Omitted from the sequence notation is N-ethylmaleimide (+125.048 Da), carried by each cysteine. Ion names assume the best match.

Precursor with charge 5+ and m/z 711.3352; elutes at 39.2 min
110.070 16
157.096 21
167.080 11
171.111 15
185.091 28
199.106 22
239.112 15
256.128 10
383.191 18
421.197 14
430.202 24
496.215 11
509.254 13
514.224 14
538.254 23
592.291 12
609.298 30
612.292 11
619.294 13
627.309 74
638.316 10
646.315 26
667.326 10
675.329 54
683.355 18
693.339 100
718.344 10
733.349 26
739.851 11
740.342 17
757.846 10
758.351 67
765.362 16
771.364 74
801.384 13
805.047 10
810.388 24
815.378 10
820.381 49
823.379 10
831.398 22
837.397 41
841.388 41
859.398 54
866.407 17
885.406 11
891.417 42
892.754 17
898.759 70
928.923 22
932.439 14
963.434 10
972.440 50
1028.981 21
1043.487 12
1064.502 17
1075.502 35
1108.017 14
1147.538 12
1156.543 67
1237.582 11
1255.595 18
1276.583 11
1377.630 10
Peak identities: 110.070 [H immonium], 157.096 [PS-CO internal], 167.080 [PS-H2O internal], 171.111 [TP-CO internal], 185.091 [PS internal], 199.106 [TP internal], 239.112 [b2], 256.128 [PSA internal], 383.191 [TPSP internal], 421.197 [b8-H2O++], 430.202 [b8++], 496.215 [b5-H2O], 514.224 [b5], 538.254 [y11++], 609.298 [b6-H2O], 612.292 [b12-H2O++], 627.309 [b6], 646.315 [y6], 733.349 [y7], 739.851 [b15-H2O++], 740.342 [b7-H2O], 757.846 [y15++], 758.351 [b7], 771.364 [y24+++], 805.047 [y25+++], 820.381 [y8], 831.398 [a8], 837.397 [y26+++], 841.388 [b8-H2O], 859.398 [b8], 866.407 [y27+++], 885.406 [y18++], 891.417 [y9], 898.759 [y28+++], 928.923 [y19++], 932.439 [y29+++], 963.434 [y20-H2O++], 972.440 [y20++], 1028.981 [y21++], 1043.487 [b10], 1064.502 [y22++], 1075.502 [y11], 1108.017 [y23++], 1147.538 [y24-H2O++], 1156.543 [y24++], 1255.595 [y26++], 1276.583 [y13], 1377.630 [y14]
Top candidate: HTSSTLMTPSPTPSALSSSPAHTSNPSASSSSSHTK [0.99]
PTMs: none
Elemental formula: C145H234N44O58S
Calculated mass: 3551.6434 Da
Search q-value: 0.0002
Protein's organism: Rhodotorula toruloides
Neutral mass: 3551.640 Da
Stretches of unproven order: H1-T2, S3-T5, S19-A21, S24-N25, P26-S27, S31-K36

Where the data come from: Species in the dataset: Yarrowia lipolytica and Rhodotorula toruloides. The sample: strain: IFO0880; material: cells; method: label-free data-dependent acquisition, Orbitrap Fusion Lumos. The digest was prepared with trypsin. Tandem mass spectra were obtained by HCD.